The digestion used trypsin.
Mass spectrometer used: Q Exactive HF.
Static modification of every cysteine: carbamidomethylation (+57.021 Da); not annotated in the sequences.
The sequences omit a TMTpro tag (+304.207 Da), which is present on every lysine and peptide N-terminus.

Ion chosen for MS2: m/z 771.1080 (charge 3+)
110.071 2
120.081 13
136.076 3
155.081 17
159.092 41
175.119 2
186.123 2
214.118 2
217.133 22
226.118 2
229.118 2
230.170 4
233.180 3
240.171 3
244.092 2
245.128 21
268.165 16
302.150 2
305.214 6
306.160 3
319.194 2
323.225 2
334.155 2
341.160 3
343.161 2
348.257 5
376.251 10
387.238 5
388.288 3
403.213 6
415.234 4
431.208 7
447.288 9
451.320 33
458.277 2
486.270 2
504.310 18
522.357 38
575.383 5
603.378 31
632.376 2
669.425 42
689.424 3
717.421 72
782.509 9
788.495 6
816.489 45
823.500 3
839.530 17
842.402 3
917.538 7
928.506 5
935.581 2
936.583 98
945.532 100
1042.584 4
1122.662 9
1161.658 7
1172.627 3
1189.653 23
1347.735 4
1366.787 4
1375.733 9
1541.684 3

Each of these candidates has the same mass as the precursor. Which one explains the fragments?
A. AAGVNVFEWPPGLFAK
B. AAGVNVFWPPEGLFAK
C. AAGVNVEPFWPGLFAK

C, i.e. AAGVNVEPFWPGLFAK. Series b and y, matched ions: 13 for A, 11 for B and 18 for C.

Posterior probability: 99%
Peak assignments:
y1	451.320
y2	522.357
y3	669.425
y4	782.509
y5	839.530
y6	936.583
y7	1122.662
y9	1366.787
b1	376.251
b2	447.288
b3	504.310
b4	603.378
b5	717.421
b6	816.489
b7	945.532
b8	1042.584
b9	1189.653
b10	1375.733
b7-NH3	928.506
b9-NH3	1172.627
a1	348.257
a4	575.383
a5	689.424
a6	788.495
a7	917.538
a9	1161.658
a10	1347.735
int. PG	155.081
int. VN-CO	186.123
int. VN	214.118
int. PF-CO	217.133
int. VE	229.118
int. PF	245.128
int. PGL	268.165
int. FW-CO	306.160
int. FW	334.155
int. WPG	341.160
int. NVE	343.161
int. PGLF	415.234
int. PFW	431.208
int. PGLFA	486.270
imm. F	120.081
imm. W	159.092
cleaved tag	305.214